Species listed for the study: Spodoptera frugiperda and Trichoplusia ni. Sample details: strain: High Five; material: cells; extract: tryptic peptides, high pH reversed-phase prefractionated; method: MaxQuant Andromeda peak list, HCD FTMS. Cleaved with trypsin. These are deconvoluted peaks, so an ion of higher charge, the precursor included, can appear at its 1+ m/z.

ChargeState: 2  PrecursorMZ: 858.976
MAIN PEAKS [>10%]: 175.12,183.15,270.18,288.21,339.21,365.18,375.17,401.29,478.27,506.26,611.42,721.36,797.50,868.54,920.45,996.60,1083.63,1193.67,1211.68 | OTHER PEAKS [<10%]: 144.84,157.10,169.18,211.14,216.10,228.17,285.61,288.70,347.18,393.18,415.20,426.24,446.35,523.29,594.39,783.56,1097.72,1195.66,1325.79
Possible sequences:
1. (pyro)-QPSPIQSQAWPILLR	0.99
Chemical formula: C80H125N21O21; Theoretical neutral mass: 1715.9359 Da; Intensity explained: 89%; Bonds covered: 10 of 14; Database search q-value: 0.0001; Protein match: RNA helicase (LOC113499171, A0A7E5W479); Organism: Trichoplusia ni; Precursor neutral mass: 1715.937 Da; Residues the ladder does not order: Q1-P4, P11-I12
Assignments: y1 (175.12) | y2 (288.21) | y3 (401.29) | y5 (611.42) | y6 (797.50) | y7 (868.54) | y8 (996.60) | y9 (1083.63) | y10 (1211.68) | b4 (393.18) | b5 (506.26) | b7 (721.36) | b9 (920.45) | y5-NH3 (594.39) | y10-H2O (1193.67) | b4-H2O (375.17) | a4 (365.18) | a5 (478.27) | PI-CO internal (183.15) | PI internal (211.14) | QS internal (216.10) | PIQ internal (339.21) | QSQA internal (415.20) | SPIQ internal (426.24)